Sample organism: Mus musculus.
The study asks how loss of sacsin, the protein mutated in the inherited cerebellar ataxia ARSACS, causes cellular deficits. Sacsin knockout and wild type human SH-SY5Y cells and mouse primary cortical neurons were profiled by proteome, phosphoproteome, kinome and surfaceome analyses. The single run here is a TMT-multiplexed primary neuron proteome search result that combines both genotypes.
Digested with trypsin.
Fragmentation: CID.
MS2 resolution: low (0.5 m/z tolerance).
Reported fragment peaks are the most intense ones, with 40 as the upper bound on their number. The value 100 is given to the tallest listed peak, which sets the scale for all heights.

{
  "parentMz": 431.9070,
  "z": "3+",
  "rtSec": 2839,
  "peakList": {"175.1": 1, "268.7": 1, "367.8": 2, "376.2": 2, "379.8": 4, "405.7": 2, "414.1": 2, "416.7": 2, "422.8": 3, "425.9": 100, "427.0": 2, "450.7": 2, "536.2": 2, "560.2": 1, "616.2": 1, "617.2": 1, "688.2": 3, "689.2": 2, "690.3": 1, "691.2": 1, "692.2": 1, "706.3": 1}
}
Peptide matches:
- (+229.16)-C(+57.02)LGPTC(+57.02)K(+229.16) - 80%
Observed mass: 1292.699 Da
Fragment ions:
367.8	y4++
376.2	y1
379.8	b5++
425.9	precursor-H2O+++
536.2	y2